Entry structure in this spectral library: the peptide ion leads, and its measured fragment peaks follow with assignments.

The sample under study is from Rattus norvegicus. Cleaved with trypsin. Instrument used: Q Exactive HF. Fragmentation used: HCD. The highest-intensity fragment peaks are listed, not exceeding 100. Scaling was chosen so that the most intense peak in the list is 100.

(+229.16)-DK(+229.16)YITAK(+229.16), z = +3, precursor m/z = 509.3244
[
110.072 100
376.276 91 y1
230.171 74 cleaved tag
548.361 68 y3
684.921 62
248.181 51
594.358 40
489.360 36
447.315 34 y2
367.229 33
175.119 32
136.076 25 immonium Y
719.456 25
447.776 25
684.421 21
272.172 21
473.330 20
362.718 19
213.087 19
297.682 19
480.315 19
217.198 17
500.793 16
631.435 16
478.809 15
195.089 15
343.215 14 b2-NH3²⁺
345.199 14 b1
334.209 14
433.258 13 b3²⁺
489.803 13 b4²⁺
371.724 13
419.265 13
448.271 12
628.366 12
249.161 12
217.037 12
591.393 11 y6²⁺
276.663 11
742.448 11
120.081 10
618.410 10
443.245 10
524.357 9
475.813 9
689.320 9
217.017 9
460.255 9
558.360 9
296.130 9
102.056 9
167.093 8
217.162 8
217.057 8
860.458 8
351.732 8 b2²⁺
467.313 8
863.479 8
361.717 8
217.084 8
628.877 8
523.859 7
276.163 7
459.249 7
661.454 7 y4
592.386 7
834.484 6
199.109 6
566.368 6
553.321 6
235.119 6
433.767 6
479.192 6
648.898 6
403.725 6
339.237 6
188.160 6
185.093 6
824.517 6 y5
471.316 6
552.322 6
559.356 6
459.317 5
862.468 5
262.666 5
584.852 5
304.692 5
329.240 5
379.740 5
304.310 5
358.196 5
510.972 5
342.131 5
724.441 5
551.316 5
677.420 5
503.290 5
600.395 5
176.161 5
112.088 5
]
P(correct): 99%

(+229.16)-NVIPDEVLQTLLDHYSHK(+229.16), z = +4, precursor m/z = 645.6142
[
556.367 100 b3
897.490 69 b6
376.276 63 y1
443.284 50 b2
671.870 45 y9²⁺
342.130 42 PDE internal
996.556 35 b7
727.390 33 y10-NH3²⁺
792.445 33 y11²⁺
600.367 29 y3
230.170 25 cleaved tag
489.360 25
213.087 22 PD internal
768.445 22 b5
473.333 21
450.749 20 y5²⁺
763.430 19 y4
120.081 19
735.903 18 y10²⁺
742.935 18
621.348 17 y8²⁺
564.805 17 y7²⁺
513.336 17 y2
110.072 17 immonium H
136.076 16 immonium Y
102.055 14 immonium E
900.500 14 y5
726.888 14 y10-H2O²⁺
433.298 13
808.463 12
703.374 11
344.216 11 b1
617.374 11
101.072 11 immonium Q
512.855 9
175.120 9
304.289 9
707.438 9
441.205 9
248.183 9
242.152 8 LQ internal
764.444 8
565.318 8
1015.520 8 y6
230.116 8 QT internal
415.293 8 a2
801.516 8
846.481 8
1109.648 8 b8
104.054 7
560.364 7
947.545 7
159.092 7
890.512 7
508.267 7 y6²⁺
750.932 7
490.319 7
619.379 7
836.486 7
592.867 6
198.078 6
343.257 6
243.136 6
687.426 6
889.991 6
1012.550 6 y15²⁺
620.404 6
693.659 6
314.138 6
968.566 6 a7
862.475 6
107.968 6
783.947 6
662.868 6 y9-H2O²⁺
1016.548 6
628.891 6
847.460 6
998.560 6
718.897 6
841.977 5 y12²⁺
740.947 5
824.441 5
217.083 5
628.380 5
201.124 5
896.498 5
635.107 5
185.167 5
215.141 5 TL internal
770.441 5
775.440 5
183.150 5
973.546 5
964.013 5 y14²⁺
434.199 5
376.325 5
781.450 5
720.392 5
717.888 5
964.534 5
]
P(correct): 99%

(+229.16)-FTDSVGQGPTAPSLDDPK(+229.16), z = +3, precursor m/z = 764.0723
[
473.329 100 y2
1000.554 48 y7
964.495 35 b7
238.119 25 GPT-H2O internal
1021.517 24 b8
779.414 23 b5
230.171 18 cleaved tag
1183.595 18
329.194 17
343.255 17
500.781 16 y7²⁺
592.302 15
376.276 14 y1
836.439 14 b6
703.382 13 y4
181.097 12 PT-H2O internal
588.357 11 y3
680.344 11 b4
756.403 11 y13²⁺
216.629 10
755.914 9
731.442 9
732.916 8
908.447 8
528.231 8 PSLDD internal
511.264 7
800.411 7
175.119 7
701.426 7
536.304 6 y8²⁺
256.130 6 GPT internal
936.511 6
216.655 6
1290.653 6 b11
945.470 5
761.402 5 b5-H2O
816.470 5 y5
315.260 5
751.413 5
406.173 5
903.508 5 y6
982.529 5
413.205 5 PSLD internal
171.113 5 PT-CO internal
185.092 5 PS internal
807.450 4
1182.600 4
186.088 4 GQ internal
800.077 4
248.182 4
662.341 4 b4-H2O
349.153 4
252.135 4
472.330 4
199.108 4 PT internal
1219.633 4
136.076 3
560.400 3
682.613 3
155.082 3 GP internal
601.308 3
226.120 3
591.805 3
309.158 3
717.405 3
1272.649 3 b11-H2O
167.082 3 PS-H2O internal
110.072 3
694.370 3
674.364 3
853.472 3
755.397 3
1371.724 3
377.239 3 b1
304.296 3
570.350 3 y3-H2O
400.279 2
908.121 2
635.353 2 y10²⁺
1370.721 2
418.723 2
1262.666 2 a11
1071.601 2 y8
636.833 2
1369.733 2
999.555 2
637.325 2
101.071 2 immonium Q
747.382 2
600.395 2
489.362 2
133.044 2
691.345 2
736.453 2
514.744 2
1273.637 2 b11-NH3
1201.615 2 b10-H2O
946.495 2 b7-H2O
1020.517 2
1200.100 2
]
P(correct): 99%